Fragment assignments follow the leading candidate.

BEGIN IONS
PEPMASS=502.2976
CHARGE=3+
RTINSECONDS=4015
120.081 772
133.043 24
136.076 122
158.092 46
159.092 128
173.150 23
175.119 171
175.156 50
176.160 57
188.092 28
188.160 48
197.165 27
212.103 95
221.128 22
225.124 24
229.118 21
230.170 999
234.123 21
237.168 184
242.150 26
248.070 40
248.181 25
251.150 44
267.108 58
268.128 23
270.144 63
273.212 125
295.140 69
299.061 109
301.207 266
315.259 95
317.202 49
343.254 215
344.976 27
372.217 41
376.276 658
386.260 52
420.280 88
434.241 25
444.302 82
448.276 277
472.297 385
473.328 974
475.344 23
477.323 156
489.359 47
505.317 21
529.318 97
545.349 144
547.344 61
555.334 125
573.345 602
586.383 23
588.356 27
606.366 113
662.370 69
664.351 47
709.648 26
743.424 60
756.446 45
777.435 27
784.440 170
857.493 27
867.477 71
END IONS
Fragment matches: 376.276 (y(1) +K(+229.16)), 473.328 (y(2) +P), 237.168 (y(2)(2+)), 343.254 (b(1) +(+229.16)-L), 472.297 (b(2) +E), 573.345 (b(3) +T), 784.440 (b(5) +PN), 555.334 (b(3)-18), 867.477 (b(6)-18), 315.259 (a(1)), 444.302 (a(2)), 545.349 (a(3)), 756.446 (a(5)), 212.103 (int. PN), 120.081 (imm. F), 230.170 (whole tag)
What it could be:
1. (+229.16)-LETPNTFPK(+229.16), probability 98%
Modifications: a TMT 6/10/11-plex tag on the N-terminus and a TMT 6/10/11-plex tag on K9; Formula: C64[13C]8H115N13[15N]2O19; Calculated mass: 1503.8703 Da; Error: +0.5 ppm; Intensity explained: 65%; Cleavages seen: 6 of 8; Species: Mus musculus; Precursor neutral mass: 1503.871 Da; Order taken from the database: P4-N5, T6-F7

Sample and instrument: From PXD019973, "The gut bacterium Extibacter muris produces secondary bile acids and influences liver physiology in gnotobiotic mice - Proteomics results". Species sampled: Mus musculus. Sample details: material: liver. Protease used: trypsin. The spectra were recorded on Q Exactive HF.